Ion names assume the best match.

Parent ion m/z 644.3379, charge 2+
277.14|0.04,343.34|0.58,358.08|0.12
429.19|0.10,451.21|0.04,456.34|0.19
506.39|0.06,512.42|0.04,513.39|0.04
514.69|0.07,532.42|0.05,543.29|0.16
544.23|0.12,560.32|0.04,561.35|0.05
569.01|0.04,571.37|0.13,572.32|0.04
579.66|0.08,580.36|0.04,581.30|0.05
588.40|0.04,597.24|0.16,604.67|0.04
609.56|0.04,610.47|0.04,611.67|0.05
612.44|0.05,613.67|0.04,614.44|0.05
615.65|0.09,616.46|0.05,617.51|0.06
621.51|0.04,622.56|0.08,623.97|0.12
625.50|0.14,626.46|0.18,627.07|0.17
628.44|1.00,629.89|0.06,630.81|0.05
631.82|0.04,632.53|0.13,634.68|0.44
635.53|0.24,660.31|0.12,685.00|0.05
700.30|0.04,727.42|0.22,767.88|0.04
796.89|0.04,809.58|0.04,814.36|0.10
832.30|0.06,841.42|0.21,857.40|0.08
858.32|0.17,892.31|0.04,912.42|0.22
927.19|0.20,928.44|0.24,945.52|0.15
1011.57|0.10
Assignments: [(343.34, "y3 +PAR"), (456.34, "y4 +L"), (571.37, "y5 +D"), (628.44, "y6 +G"), (727.42, "y7 +V"), (841.42, "y8 +N"), (912.42, "y9 +A"), (1011.57, "y10 +V"), (506.39, "y10^2+"), (277.14, "b2 +EF"), (561.35, "b5 +VAN"), (660.31, "b6 +V"), (832.30, "b8 +GD"), (945.52, "b9 +L"), (610.47, "y6-18"), (358.08, "b3-18"), (429.19, "b4-18"), (543.29, "b5-18"), (700.30, "b7-17"), (814.36, "b8-18"), (928.44, "b9-17"), (572.32, "y5 isotope")]
Ranking:
1) EFVANVGDLPAR (very high, 99%)
Mods: none | Elemental formula: C57H90N16O18 | Theoretical neutral mass: 1286.6619 Da | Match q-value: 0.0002 | Neutral mass: 1286.661 Da

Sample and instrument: The study's record names Bathymodiolus thermophilus and Bathymodiolus azoricus. Conditions of this sample: material: gill tissue. Protein digestion was performed with trypsin. Expect fragment mass errors of up to 0.5 m/z.